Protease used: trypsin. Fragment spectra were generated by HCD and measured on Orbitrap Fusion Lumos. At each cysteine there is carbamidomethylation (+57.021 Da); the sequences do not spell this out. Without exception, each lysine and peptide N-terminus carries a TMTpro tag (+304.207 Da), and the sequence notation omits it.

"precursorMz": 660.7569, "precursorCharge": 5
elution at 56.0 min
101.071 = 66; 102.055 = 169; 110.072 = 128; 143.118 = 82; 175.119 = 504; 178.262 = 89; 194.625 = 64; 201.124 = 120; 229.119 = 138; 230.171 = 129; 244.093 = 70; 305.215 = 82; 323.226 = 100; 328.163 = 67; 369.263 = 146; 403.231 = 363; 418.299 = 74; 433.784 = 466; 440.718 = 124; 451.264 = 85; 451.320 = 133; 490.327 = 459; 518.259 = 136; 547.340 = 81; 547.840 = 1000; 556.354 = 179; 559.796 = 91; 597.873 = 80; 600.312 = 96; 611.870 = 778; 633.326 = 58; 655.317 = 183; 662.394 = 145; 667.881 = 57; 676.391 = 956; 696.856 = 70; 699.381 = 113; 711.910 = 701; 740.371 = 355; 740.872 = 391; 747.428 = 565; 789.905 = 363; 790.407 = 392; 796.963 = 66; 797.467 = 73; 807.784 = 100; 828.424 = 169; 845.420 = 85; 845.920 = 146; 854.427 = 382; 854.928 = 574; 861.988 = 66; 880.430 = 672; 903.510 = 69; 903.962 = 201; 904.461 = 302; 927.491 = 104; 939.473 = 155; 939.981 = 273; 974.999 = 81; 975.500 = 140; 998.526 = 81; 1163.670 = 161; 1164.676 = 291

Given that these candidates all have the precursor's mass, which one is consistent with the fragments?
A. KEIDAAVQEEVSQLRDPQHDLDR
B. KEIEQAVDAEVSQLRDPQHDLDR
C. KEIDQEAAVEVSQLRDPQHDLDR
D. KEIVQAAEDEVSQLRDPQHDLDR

KEIDQEAAVEVSQLRDPQHDLDR (C). b and y ions matched: 16 for A, 15 for B, 23 for C and 15 for D.

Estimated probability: 99%
Fragment matches:
547.840 → b4^2
676.391 → b6^2
611.870 → b5^2
711.910 → b7^2
880.430 → y7
854.928 → y14^2 isotope
747.428 → b8^2
175.119 → y1
433.784 → b2^2
490.327 → b3^2
790.407 → y13^2 isotope
740.872 → y12^2 isotope
854.427 → y14^2
403.231 → y3
789.905 → y13^2
740.371 → y12^2
904.461 → y15^2 isotope
939.981 → y16^2 isotope
903.962 → y15^2
655.317 → y5
102.055 → imm. E
939.473 → y16^2
845.920 → y14-NH3^2
369.263 → b1^2
975.500 → y17^2 isotope
229.119 → internal-ID
518.259 → y4
110.072 → imm. H
440.718 → y7^2
201.124 → internal-ID-CO
845.420 → y14-H2O^2
305.215 → intact tag
974.999 → y17^2
797.467 → b9^2 isotope
696.856 → y11^2
244.093 → internal-DQ
328.163 → y5^2
796.963 → b9^2
101.071 → imm. Q
667.881 → b6-NH3^2